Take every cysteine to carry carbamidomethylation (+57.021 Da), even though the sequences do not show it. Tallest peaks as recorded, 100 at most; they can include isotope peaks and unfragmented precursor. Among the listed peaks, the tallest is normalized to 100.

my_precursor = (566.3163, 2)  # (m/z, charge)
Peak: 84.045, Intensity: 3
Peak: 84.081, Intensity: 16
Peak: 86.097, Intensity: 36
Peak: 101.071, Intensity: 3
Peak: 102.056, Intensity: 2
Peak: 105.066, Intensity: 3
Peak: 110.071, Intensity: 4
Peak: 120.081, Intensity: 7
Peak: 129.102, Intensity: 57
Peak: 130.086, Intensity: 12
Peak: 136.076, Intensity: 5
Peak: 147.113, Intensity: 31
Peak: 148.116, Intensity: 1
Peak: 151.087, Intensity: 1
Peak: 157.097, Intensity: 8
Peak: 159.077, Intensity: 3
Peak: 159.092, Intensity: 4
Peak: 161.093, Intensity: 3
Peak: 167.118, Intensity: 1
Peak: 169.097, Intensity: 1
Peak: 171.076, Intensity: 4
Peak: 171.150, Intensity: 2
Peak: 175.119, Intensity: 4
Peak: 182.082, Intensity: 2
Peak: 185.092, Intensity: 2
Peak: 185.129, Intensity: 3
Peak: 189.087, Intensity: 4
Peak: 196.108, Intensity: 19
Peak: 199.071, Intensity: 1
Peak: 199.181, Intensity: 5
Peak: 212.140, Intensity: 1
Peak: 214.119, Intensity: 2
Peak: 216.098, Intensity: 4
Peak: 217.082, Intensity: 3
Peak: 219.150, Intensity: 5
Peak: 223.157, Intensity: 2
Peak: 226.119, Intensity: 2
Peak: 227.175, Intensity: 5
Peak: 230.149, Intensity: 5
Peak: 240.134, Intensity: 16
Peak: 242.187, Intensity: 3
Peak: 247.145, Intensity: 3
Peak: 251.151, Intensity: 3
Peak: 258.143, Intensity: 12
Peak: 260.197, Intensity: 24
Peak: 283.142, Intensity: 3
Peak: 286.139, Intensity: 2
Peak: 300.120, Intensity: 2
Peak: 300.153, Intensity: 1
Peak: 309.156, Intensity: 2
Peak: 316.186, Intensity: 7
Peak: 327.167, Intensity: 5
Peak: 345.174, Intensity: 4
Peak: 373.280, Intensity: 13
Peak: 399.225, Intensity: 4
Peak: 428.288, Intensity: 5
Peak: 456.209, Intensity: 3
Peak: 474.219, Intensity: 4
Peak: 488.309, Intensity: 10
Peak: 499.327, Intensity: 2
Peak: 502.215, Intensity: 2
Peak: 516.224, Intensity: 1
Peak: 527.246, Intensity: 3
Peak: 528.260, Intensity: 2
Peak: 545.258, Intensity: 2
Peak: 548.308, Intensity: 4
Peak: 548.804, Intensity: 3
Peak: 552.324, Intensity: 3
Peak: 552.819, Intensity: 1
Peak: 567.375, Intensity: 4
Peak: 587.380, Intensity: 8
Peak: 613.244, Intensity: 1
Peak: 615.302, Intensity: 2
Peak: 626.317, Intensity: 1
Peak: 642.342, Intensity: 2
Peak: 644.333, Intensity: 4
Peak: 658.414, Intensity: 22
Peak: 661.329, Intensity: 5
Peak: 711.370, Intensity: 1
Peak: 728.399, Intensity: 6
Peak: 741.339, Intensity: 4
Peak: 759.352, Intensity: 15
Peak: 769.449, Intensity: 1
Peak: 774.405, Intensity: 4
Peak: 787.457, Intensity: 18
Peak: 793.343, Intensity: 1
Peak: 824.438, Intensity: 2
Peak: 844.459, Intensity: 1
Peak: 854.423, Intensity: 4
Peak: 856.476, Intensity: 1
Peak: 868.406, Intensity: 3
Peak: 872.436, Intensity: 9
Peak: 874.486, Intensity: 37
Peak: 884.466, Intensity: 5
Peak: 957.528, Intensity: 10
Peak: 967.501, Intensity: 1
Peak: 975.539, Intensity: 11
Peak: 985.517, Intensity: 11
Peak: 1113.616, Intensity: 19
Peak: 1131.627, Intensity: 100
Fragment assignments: 84.045 Imm-E-18; 84.081 Imm-K-17; 86.097 Imm-L/I; 102.056 Imm-E; 129.102 a1; 130.086 y1-17; 147.113 y1; 148.116 y1 M+1; 157.097 b1; 161.093 int(TS-28); 171.076 int(TS-18); 189.087 int(TS); 199.071 int(SE-18); 199.181 int(IL-28); 217.082 int(SE); 227.175 int(IL); 230.149 a2; 240.134 b2-18; 242.187 y2-18; 258.143 b2; 260.197 y2; 286.139 int(AVD); 300.153 int(EAV); 327.167 b3-18; 345.174 b3; 373.280 y3; 399.225 int(AVDI); 456.209 b4-18; 474.219 b4; 488.309 y4; 527.246 b5-18; 545.258 b5; 587.380 y5; 626.317 b6-18; 644.333 b6; 658.414 y6; 741.339 b7-18; 759.352 b7; 769.449 y7-18; 787.457 y7; 854.423 b8-18; 856.476 y8-18; 872.436 b8; 874.486 y8; 957.528 y9-18; 967.501 b9-18; 975.539 y9; 985.517 b9; 1131.627 prec
Peptide candidates:
1) [+27.9949]-KTSEAVDILK	90%
Mods: formylation on the N-terminus; Monoisotopic mass: 1130.6183 Da; Precursor mass error: -0.2 ppm; Matched intensity: 75%; Bond coverage: 9 of 9; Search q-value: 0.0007; Precursor neutral mass: 1130.618 Da

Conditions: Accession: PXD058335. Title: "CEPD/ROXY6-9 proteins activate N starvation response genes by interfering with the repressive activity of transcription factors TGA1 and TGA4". Sample: Arabidopsis thaliana. Sample details: strain: Col-0; material: root; treatment: biotin 150 µM, 1 h; extract: streptavidin pull-down of biotinylated proteins. Digestion of the proteins employed trypsin. Source instrument: Q Exactive HF. Multiply charged fragments may be listed at their singly charged m/z, since the data were charge-deconvoluted.